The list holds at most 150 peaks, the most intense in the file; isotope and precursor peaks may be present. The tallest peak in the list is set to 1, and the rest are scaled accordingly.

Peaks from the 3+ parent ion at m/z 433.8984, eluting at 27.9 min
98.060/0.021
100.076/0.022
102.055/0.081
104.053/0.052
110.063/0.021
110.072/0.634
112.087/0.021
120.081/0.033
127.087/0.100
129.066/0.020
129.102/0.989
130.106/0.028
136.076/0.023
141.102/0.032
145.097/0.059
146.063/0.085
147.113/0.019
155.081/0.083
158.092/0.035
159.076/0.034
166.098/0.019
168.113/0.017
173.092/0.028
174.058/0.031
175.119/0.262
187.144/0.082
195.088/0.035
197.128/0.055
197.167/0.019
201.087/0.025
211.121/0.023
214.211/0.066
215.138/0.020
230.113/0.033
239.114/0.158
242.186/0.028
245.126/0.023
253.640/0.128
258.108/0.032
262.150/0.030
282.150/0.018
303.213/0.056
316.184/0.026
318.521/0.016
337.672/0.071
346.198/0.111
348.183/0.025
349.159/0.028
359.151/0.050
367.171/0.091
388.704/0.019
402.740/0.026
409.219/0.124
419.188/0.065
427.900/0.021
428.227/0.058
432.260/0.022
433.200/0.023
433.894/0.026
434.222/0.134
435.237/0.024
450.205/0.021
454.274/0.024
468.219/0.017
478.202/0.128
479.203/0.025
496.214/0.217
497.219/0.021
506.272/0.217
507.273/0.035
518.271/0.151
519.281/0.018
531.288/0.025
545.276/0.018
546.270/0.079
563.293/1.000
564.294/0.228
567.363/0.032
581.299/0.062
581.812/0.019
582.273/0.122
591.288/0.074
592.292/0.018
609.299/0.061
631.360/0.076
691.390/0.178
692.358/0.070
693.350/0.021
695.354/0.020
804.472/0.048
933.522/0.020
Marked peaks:
y5+: 563.293
imm. H: 110.072
y1+: 175.119
y5+ isotope: 564.294
y4+: 506.272
b5+: 496.214
y6+: 691.390
b2+: 239.114
y4++: 253.640
b5-H2O+: 478.202
y3+: 409.219
y6++: 346.198
int. GP-CO: 127.087
b4+: 367.171
int. GP: 155.081
imm. E: 102.055
y5-NH3+: 546.270
b6-H2O+: 591.288
a6+: 581.299
b6+: 609.299
precursor-NH3+++: 428.227
y7+: 804.472
y1-NH3+: 158.092
y4+ isotope: 507.273
int. TG: 159.076
int. TGA: 230.113
imm. F: 120.081
int. GAE: 258.108
y2+: 262.150
int. AE-CO: 173.092
int. LK: 242.186
b4-H2O+: 349.159
y7++: 402.740
y10++: 531.288
int. AE: 201.087
b5-H2O+ isotope: 479.203
a2+: 211.121
y2-NH3+: 245.126
b5+ isotope: 497.219
imm. R-NH3: 112.087
y8+: 933.522
int. GA: 129.066
b8-H2O++: 388.704
y11++: 581.812
b6-H2O+ isotope: 592.292
y5++: 282.150
a5+: 468.219
Possible peptides:
1) HTGAELKGPFSR - 99%
Chemical formula: C57H90N18O17; Backbone bonds with an ion: 10 of 11; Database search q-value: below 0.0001; Protein: Dolichyl-diphosphooligosaccharide--protein glycosyltransferase subunit 1 (DPMN_005286, A0A9D4MRV9); Residues: 251-262; Protein's organism: Dreissena polymorpha; Measured neutral mass: 1298.673 Da

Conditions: Species of origin: Dreissena polymorpha. The digesting enzyme was trypsin. The instrument was Q Exactive.